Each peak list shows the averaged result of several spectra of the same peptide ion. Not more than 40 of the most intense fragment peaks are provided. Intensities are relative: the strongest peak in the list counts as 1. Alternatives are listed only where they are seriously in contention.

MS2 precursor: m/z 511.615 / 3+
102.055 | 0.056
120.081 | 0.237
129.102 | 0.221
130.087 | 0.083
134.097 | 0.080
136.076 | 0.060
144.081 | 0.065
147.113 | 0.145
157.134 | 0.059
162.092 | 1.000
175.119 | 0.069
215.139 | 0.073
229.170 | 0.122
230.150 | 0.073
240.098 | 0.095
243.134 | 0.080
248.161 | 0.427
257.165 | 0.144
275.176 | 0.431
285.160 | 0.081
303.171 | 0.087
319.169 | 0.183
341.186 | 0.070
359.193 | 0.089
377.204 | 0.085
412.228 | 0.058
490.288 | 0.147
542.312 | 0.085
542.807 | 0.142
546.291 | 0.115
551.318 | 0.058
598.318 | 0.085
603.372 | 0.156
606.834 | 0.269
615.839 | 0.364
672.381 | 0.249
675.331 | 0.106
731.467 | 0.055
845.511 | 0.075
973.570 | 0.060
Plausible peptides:
- [+42.0106]-FLEQQKQVLETK - near certain, 99%
Monoisotopic mass: 1531.8246 Da
Matched intensity: 80%
Backbone bonds with an ion: 9 of 11
Peak labels: 102.055 Imm-E | 120.081 Imm-F | 129.102 y1-H2O | 130.087 y1-NH3 | 147.113 y1 | 162.092 a1 | 215.139 internal LE-CO | 229.170 internal QK-CO | 230.150 y2-H2O | 243.134 internal LE | 248.161 y2 | 257.165 internal QK | 275.176 a2 | 285.160 b2-H2O | 303.171 b2 | 359.193 y3-H2O | 377.204 y3 | 490.288 y4 | 542.312 y9-H2O++ | 542.807 y9-NH3++ | 551.318 y9++ | 606.834 y10-H2O++ | 615.839 y10++ | 672.381 y11++ | 845.511 y7 | 973.570 y8

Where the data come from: Sample: Homo sapiens. The technique used to fragment the peptides was HCD.